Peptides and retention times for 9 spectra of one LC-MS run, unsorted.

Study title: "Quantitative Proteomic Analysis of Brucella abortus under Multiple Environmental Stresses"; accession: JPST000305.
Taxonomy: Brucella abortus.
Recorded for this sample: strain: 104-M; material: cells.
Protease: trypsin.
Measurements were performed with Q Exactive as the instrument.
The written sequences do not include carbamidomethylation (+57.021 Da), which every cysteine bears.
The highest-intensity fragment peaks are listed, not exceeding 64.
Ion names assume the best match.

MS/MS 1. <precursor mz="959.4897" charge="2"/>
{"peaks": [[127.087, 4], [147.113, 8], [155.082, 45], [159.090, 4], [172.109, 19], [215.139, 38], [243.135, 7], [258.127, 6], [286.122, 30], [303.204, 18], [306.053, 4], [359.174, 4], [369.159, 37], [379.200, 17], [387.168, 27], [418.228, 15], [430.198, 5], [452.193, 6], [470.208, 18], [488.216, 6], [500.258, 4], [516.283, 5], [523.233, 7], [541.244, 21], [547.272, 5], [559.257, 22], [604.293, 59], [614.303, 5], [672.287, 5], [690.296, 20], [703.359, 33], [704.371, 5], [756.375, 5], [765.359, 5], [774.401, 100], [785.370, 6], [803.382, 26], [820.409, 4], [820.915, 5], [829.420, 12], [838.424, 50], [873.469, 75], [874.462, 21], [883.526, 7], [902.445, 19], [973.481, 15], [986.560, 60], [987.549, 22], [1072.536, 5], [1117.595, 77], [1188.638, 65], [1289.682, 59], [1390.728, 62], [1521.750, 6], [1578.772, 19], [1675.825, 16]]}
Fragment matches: y1 (147.113), y3 (303.204), y4 (418.228), y5 (547.272), y6 (604.293), y7 (703.359), y8 (774.401), y9 (873.469), y10 (986.560), y11 (1117.595), y12 (1188.638), y13 (1289.682), y14 (1390.728), y15 (1521.750), y16 (1578.772), y17 (1675.825), y17 2+ (838.424), b2 (243.135), y17-H2O 2+ (829.420), b4-H2O (379.200), a2 (215.139), internal-PG-CO (127.087), internal-PG (155.082), internal-PGM (286.122), internal-PGMT (387.168), internal-PGMTT (488.216), internal-PGMTTA (559.257)
Sequence: ELPGMTTAMLVAVGEDGVK (confidence 99%)
RT: 70.2 min

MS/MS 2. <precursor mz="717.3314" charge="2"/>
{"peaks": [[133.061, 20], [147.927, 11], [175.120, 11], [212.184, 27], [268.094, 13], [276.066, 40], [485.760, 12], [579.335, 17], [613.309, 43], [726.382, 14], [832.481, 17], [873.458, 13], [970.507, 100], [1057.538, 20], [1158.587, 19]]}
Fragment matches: y1 (175.120), y5 (613.309), y6 (726.382), y7 (873.458), y8 (970.507), y8 2+ (485.760), y9 (1057.538), y10 (1158.587), b2 (276.066)
Sequence: DCTSPFLHETAR (confidence 99%)
RT: 36.1 min

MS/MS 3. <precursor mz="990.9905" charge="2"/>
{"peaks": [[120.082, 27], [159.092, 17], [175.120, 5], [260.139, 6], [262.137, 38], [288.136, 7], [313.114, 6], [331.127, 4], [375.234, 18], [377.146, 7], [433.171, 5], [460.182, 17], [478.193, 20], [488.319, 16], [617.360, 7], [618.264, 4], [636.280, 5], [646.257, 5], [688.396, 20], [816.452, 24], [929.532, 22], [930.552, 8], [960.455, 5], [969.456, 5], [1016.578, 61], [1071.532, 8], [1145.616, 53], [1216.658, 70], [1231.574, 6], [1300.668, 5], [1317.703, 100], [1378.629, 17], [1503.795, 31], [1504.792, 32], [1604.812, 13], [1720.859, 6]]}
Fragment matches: y1 (175.120), y3 (375.234), y4 (488.319), y5 (617.360), y6 (688.396), y7 (816.452), y8 (929.532), y9 (1016.578), y10 (1145.616), y11 (1216.658), y12 (1317.703), y13 (1503.795), y14 (1604.812), b3 (377.146), b4 (478.193), y12-NH3 (1300.668), b4-H2O (460.182), b5-H2O (646.257), internal-TW-CO (260.139), internal-TW (288.136), internal-NDT-H2O (313.114), internal-NDT (331.127), immonium F (120.082), immonium W (159.092), y13 isotope (1504.792)
Sequence: FNDTWTAESLQAEIISR (confidence 99%)
RT: 66.1 min

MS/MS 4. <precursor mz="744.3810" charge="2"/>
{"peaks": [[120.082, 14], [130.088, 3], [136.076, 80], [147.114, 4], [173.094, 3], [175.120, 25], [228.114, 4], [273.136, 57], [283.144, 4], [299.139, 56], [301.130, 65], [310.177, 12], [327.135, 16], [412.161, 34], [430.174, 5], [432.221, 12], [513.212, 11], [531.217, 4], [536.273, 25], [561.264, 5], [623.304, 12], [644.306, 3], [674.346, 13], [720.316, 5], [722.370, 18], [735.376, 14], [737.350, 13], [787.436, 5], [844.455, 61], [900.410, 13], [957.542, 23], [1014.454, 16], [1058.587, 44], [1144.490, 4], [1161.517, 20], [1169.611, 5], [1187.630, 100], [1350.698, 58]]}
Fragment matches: y1 (175.120), y4 (432.221), y5 (561.264), y6 (674.346), y7 (787.436), y8 (844.455), y9 (957.542), y10 (1058.587), y11 (1187.630), y12 (1350.698), b2 (301.130), b3 (430.174), b4 (531.217), b5 (644.306), y11-H2O (1169.611), b3-H2O (412.161), b4-H2O (513.212), a2 (273.136), precursor-H2O 2+ (735.376), immonium Y (136.076)
Sequence: HYETIGLIEAADR (confidence 99%)
Probable co-eluting peptide: YYFNYNSPEYK [z=2] - y1 (147.114), y2 (310.177), b2 (327.135), y4 (536.273), y5 (623.304), y6 (737.350), y7 (900.410), y8 (1014.454), y9 (1161.517)
RT: 46.8 min

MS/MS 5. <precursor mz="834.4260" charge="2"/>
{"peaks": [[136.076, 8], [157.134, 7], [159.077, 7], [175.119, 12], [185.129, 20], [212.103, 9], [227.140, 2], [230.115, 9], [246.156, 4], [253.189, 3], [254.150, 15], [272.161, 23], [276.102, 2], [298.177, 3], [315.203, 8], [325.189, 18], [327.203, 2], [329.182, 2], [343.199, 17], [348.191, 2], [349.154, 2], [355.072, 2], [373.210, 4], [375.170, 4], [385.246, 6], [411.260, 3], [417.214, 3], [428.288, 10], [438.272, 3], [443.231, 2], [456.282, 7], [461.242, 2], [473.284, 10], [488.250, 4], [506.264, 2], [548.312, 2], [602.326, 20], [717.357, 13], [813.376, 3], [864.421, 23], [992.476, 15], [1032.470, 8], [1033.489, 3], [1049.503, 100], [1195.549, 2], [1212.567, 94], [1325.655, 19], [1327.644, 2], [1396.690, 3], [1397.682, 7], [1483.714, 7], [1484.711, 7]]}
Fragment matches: y1 (175.119), y2 (246.156), y4 (473.284), y5 (602.326), y6 (717.357), y7 (864.421), y8 (992.476), y9 (1049.503), y10 (1212.567), y11 (1325.655), y12 (1396.690), y13 (1483.714), b2 (185.129), b3 (272.161), b4 (343.199), b5 (456.282), y9-NH3 (1032.470), b3-H2O (254.150), b4-H2O (325.189), b5-H2O (438.272), a2 (157.134), a4 (315.203), a5 (428.288), internal-AS (159.077), internal-ASA-H2O (212.103), internal-ASA (230.115), internal-ALY (348.191), internal-YGQ (349.154), immonium Y (136.076), y13 isotope (1484.711)
Sequence: LASALYGQFDENLAR (confidence 99%)
RT: 55.8 min

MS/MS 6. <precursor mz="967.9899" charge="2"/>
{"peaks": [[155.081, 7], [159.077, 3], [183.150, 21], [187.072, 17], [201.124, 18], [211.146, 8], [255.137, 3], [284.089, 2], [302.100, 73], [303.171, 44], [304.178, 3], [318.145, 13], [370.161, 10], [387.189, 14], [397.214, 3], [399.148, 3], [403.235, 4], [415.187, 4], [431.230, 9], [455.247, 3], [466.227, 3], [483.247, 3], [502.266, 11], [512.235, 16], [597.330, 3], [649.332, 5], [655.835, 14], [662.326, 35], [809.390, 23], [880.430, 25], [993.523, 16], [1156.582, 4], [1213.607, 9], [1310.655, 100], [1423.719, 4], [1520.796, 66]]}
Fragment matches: y5 (662.326), y6 (809.390), y7 (880.430), y8 (993.523), y9 (1156.582), y10 (1213.607), y11 (1310.655), y11 2+ (655.835), y12 (1423.719), y13 (1520.796), b2 (187.072), b3 (302.100), b4 (415.187), b5 (512.235), b3-H2O (284.089), a2 (159.077), a4 (387.189), internal-PG (155.081), internal-IP-CO (183.150), internal-IP (211.146), internal-PGY (318.145), internal-LPGY (431.230), internal-PGYLA (502.266), internal-PGYLAF (649.332)
Sequence: GEDIPLPGYLAFPFDQR (confidence 99%)
RT: 75.5 min

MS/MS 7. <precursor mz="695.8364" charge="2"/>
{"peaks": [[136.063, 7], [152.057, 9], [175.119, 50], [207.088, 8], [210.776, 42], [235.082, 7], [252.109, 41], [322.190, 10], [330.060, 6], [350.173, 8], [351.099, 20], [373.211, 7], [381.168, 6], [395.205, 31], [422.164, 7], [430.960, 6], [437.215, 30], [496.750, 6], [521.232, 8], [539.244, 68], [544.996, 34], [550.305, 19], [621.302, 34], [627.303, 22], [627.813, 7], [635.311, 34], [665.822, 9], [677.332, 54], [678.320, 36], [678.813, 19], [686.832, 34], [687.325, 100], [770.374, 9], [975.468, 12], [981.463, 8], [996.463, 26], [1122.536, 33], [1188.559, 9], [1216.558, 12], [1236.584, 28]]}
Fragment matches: y1 (175.119), y3 (395.205), y5 (621.302), y9 2+ (496.750), y11 2+ (627.303), b2 (252.109), b7 (770.374), b9 (996.463), b11 (1216.558), y9-NH3 (975.468), y10-NH3 (1122.536), y11-NH3 (1236.584), b2-NH3 (235.082), b3-H2O (381.168), a11 (1188.559), precursor-H2O 2+ (686.832), precursor-NH3 2+ (687.325)
Sequence: HNFGSARPEGYR (confidence 99%)
RT: 17.6 min

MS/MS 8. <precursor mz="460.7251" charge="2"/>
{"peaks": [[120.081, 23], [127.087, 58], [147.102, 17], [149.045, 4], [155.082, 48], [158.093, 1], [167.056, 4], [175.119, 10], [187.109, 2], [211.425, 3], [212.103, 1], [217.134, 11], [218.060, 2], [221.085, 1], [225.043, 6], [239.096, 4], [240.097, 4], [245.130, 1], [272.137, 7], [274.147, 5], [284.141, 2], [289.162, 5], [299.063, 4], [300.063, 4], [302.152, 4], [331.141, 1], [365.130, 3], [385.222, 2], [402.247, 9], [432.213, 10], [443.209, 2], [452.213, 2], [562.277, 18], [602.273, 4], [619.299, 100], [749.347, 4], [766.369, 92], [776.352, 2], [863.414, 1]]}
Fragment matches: y1 (175.119), y2 (289.162), y3 (402.247), y4 (562.277), y5 (619.299), y6 (766.369), y7 (863.414), y7 2+ (432.213), b2 (155.082), b3 (302.152), y1-NH3 (158.093), y2-NH3 (272.137), y3-NH3 (385.222), y5-NH3 (602.273), y6-NH3 (749.347), b3-H2O (284.141), a2 (127.087), precursor-NH3 2+ (452.213), internal-PF-CO (217.134), internal-GC (218.060), internal-PF (245.130), internal-GCL (331.141), internal-FGC (365.130), immonium F (120.081)
Sequence: GPFGCLNR (confidence 99%)
RT: 36.5 min

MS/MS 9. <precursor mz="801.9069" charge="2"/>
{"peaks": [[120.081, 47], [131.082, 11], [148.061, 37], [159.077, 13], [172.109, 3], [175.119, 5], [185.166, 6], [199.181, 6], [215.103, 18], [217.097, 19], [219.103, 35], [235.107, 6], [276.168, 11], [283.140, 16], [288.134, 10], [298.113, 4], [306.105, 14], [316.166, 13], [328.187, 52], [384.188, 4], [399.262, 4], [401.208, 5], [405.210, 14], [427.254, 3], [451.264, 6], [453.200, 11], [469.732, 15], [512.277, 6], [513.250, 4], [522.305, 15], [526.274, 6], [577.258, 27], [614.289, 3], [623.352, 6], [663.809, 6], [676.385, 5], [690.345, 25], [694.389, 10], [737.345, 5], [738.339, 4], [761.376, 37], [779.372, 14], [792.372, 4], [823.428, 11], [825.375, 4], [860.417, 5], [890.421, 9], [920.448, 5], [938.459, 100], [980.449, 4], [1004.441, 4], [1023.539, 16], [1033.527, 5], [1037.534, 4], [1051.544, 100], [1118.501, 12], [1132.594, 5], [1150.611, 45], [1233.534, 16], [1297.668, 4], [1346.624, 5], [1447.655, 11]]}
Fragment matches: y1 (148.061), y4 (453.200), y9 (980.449), b4 (451.264), b5 (522.305), b6 (623.352), b7 (694.389), b8 (823.428), b9 (938.459), b9 2+ (469.732), b10 (1051.544), b10 2+ (526.274), b11 (1150.611), b12 (1297.668), b7-H2O (676.385), b9-H2O (920.448), b10-H2O (1033.527), b11-H2O (1132.594), internal-SA-CO (131.082), internal-SA (159.077), internal-FS-H2O (217.097), internal-FS (235.107), internal-DIV (328.187), immonium F (120.081)
Sequence: ISIHATAEDIVFSAE (confidence 99%)
RT: 61.7 min